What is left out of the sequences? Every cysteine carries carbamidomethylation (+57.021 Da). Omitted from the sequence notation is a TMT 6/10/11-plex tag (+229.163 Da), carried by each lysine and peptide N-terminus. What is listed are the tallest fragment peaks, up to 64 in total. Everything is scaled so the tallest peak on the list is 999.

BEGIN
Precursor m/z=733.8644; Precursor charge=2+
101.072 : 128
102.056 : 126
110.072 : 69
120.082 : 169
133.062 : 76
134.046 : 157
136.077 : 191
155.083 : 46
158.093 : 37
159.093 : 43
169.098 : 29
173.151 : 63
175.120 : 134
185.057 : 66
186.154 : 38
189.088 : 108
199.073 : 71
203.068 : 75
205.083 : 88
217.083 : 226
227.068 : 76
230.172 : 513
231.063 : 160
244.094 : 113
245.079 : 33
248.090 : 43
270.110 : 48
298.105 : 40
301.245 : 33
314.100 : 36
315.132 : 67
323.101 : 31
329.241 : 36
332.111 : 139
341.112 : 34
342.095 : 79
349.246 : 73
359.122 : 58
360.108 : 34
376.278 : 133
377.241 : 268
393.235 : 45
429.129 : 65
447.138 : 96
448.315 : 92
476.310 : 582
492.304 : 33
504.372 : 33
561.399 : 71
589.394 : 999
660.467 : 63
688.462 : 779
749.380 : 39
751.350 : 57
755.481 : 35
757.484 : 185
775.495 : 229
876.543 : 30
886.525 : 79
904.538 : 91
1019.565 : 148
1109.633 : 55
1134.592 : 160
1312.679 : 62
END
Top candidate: FVLVSEDDQAD (confidence 0.99)
PTMs: only the fixed ones
Molecular formula: C61[13C]4H100N13[15N]O24
Calculated mass: 1465.7139 Da
Error: +0.2 ppm
Intensity explained: 80%
Bonds covered: 10 of 10
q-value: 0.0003
Taxon: Cupriavidus necator
Neutral mass: 1465.714 Da
Cleavage: one end was not made by the enzyme
Assigned peaks: y1 = 134.046, y2 = 205.083, b1 = 377.241, b2 = 476.310, b3 = 589.394, b4 = 688.462, b5 = 775.495, b6 = 904.538, b7 = 1019.565, b8 = 1134.592, y3-H2O = 315.132, b5-H2O = 757.484, b6-H2O = 886.525, a1 = 349.246, a2 = 448.315, a3 = 561.399, a4 = 660.467, a6 = 876.543, internal SE-CO = 189.088, internal SE-H2O = 199.073, internal DD-CO = 203.068, internal SE = 217.083, internal ED-H2O = 227.068, internal DD = 231.063, internal DQ = 244.094, internal ED = 245.079, internal SED-H2O = 314.100, internal SED = 332.111, internal EDD-H2O = 342.095, internal DDQ = 359.122, internal EDD = 360.108, internal SEDD = 447.138, immonium Q = 101.072, immonium E = 102.056, immonium F = 120.082, tag ion = 230.172

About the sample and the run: In terms of species, the sample is from Cupriavidus necator H16. Cells lysed in urea or heated over a 30–100 °C gradient then lysed; tryptic digestion, TMT-10plex labelling for thermal profiling; nano-LC C18, 300 min gradient; Q Exactive positive mode, top-12 DDA HCD; MaxQuant search. The sample: strain: H16; material: cells. The protease used was trypsin. Acquisition instrument: Q Exactive. Multiply charged fragments may be listed at their singly charged m/z, since the data were charge-deconvoluted.